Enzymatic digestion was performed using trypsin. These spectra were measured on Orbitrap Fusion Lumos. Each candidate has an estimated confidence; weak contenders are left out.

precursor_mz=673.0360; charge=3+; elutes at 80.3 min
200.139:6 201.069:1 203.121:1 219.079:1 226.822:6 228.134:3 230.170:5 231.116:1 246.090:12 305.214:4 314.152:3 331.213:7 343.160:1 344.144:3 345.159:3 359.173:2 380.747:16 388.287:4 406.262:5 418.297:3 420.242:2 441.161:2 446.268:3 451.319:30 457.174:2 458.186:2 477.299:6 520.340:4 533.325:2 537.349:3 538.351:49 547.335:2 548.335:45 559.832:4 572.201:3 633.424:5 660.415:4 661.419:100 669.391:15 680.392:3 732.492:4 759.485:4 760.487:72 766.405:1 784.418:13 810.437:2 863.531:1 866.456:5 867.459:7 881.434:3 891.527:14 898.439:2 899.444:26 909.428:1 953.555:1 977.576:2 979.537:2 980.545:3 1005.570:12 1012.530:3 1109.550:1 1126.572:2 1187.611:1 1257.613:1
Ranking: {"[+304.2071]-TAALVMNIDDMSK[+304.2071]": "99%"}
Matched intensity: 82%
Backbone bonds with an ion: 12 of 12
Residues the ladder does not order: none
Matched peaks: {"b4": 661.42, "b5": 760.49, "y2": 538.35, "b3": 548.34, "y1": 451.32, "y5": 899.44, "y3": 669.39, "b6": 891.53, "y4": 784.42, "b7": 1005.57, "int. MN": 246.09, "b2": 477.30, "int. NI-CO": 200.14, "a4": 633.42, "b1": 406.26, "cleaved tag": 305.21, "a5": 732.49, "a3": 520.34, "int. NI": 228.13, "int. IDD": 344.14, "y6": 1012.53, "y5-H2O": 881.43, "int. VMN": 345.16, "y7": 1126.57, "int. NIDD": 458.19, "a7": 977.58, "int. MNI": 359.17, "y4-H2O": 766.41, "int. MS": 219.08, "int. NID": 343.16, "int. VM": 231.12, "int. VM-CO": 203.12, "int. MS-H2O": 201.07, "a6": 863.53, "y8": 1257.61, "y7-NH3": 1109.55}